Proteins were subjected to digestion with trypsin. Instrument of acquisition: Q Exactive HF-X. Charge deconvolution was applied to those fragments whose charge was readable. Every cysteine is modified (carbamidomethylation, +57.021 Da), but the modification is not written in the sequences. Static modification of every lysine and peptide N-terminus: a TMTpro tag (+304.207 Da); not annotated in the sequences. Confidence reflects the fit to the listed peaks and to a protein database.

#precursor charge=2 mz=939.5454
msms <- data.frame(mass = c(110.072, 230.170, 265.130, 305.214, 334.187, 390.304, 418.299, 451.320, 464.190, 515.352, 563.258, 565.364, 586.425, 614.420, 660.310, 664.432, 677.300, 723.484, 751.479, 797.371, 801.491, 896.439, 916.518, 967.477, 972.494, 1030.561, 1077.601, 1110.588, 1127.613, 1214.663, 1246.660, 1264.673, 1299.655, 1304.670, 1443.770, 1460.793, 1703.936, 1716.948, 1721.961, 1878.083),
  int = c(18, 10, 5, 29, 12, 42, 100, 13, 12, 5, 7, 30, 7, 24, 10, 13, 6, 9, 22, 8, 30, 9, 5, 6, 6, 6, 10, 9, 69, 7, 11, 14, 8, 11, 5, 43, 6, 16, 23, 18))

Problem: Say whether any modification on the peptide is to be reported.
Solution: No modification to report.

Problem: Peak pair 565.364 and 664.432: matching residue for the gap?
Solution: Gap 99.068: valine (V), residue mass 99.068.

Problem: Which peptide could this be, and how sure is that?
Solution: IPVHPNDHVNK
Confidence: very high, 99%

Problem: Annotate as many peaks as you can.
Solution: 418.30 -> b1; 1127.61 -> y7; 1460.79 -> y10; 390.30 -> a1; 801.49 -> y4; 565.36 -> y2; 305.21 -> tag ion; 614.42 -> b3; 751.48 -> b4; 1878.08 -> prec; 110.07 -> immonium H; 1264.67 -> y8; 451.32 -> y1; 664.43 -> y3; 334.19 -> internal-PVH; 464.19 -> internal-HPND; 1246.66 -> y8-H2O; 1077.60 -> b7; 660.31 -> internal-PVHPND; 723.48 -> a4; 1110.59 -> y7-NH3; 563.26 -> internal-PNDHV; 1214.66 -> b8; 586.43 -> a3; 1030.56 -> y6; 677.30 -> internal-PNDHVN; 916.52 -> y5; 1443.77 -> y10-NH3; 515.35 -> b2

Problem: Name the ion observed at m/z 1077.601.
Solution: m/z 1077.601 represents b7, namely the first 7 residues (IPVHPND), charge 1+.

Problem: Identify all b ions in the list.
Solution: b1, b2, b3, b4, b7 and b8.

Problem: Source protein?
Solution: Fumarate hydratase, mitochondrial (FH, P07954), residues 173 to 183.

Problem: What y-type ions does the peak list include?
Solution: y1, y2, y3, y4, y5, y6, y7, y8 and y10.